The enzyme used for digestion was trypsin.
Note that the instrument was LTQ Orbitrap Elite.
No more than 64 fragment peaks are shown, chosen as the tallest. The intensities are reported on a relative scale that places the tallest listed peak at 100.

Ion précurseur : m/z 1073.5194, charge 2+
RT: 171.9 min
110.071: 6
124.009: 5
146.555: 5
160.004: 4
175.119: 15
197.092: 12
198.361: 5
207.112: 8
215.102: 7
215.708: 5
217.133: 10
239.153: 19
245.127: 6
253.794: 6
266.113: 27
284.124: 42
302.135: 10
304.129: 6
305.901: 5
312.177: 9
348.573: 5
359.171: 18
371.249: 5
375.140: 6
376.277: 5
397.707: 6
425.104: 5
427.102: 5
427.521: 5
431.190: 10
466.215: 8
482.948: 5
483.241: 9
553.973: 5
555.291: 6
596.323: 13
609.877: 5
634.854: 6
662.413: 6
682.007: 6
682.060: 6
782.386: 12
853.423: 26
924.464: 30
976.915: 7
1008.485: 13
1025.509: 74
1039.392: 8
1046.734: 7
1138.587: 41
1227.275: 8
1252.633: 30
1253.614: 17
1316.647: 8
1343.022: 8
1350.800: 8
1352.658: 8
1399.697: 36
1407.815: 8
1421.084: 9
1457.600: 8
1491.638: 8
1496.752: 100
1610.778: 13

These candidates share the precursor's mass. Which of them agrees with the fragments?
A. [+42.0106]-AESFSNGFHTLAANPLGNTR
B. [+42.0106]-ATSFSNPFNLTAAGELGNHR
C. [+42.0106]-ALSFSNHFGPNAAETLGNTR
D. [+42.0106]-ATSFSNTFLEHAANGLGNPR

B, peptide [+42.0106]-ATSFSNPFNLTAAGELGNHR.

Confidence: very high
Ion assignments: 110.071 H immonium; 175.119 y1+; 197.092 b2-H2O+; 215.102 b2+; 217.133 internal PF-CO; 245.127 internal PF; 284.124 b3-H2O+; 302.135 b3+; 312.177 y2+; 359.171 internal NPF; 431.190 b4-H2O+; 466.215 y4-NH3+; 483.241 y4+; 596.323 y5+; 782.386 y7+; 853.423 y8+; 924.464 y9+; 1008.485 y10-NH3+; 1025.509 y10+; 1138.587 y11+; 1252.633 y12+; 1399.697 y13+; 1496.752 y14+; 1610.778 y15+